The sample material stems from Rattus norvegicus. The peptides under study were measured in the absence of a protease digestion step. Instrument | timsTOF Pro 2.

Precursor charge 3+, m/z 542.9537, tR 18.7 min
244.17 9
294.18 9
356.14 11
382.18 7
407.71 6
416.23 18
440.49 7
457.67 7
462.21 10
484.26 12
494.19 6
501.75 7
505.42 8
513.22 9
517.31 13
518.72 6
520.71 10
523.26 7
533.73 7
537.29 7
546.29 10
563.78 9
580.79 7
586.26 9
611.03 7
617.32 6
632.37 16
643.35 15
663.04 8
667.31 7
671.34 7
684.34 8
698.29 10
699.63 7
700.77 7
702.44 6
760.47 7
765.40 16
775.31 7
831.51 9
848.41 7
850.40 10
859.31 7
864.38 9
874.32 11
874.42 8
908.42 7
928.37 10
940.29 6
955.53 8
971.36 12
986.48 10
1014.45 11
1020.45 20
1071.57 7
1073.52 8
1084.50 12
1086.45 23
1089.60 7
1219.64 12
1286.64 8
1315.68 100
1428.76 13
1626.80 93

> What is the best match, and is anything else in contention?
1. PTLPEEEAKQLFPK, probability 99%

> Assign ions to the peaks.
y2 = 244.17 | b3-H2O = 294.18 | int. PEE = 356.14 | int. KQLF = 517.31 | p-NH3+++ = 537.29 | y5 = 632.37 | b6 = 667.31 | y6 = 760.47 | y13++ = 765.40 | y7 = 831.51 | y9-H2O = 1071.57 | y9 = 1089.60 | b11-NH3 = 1219.64 | y11 = 1315.68 | y12 = 1428.76

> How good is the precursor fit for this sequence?
The theoretical m/z is 542.9628, which gives an error of -16.7 ppm.

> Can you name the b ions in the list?
b6.

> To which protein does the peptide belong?
Peroxiredoxin-6 (Prdx6, O35244), residues 191 to 204.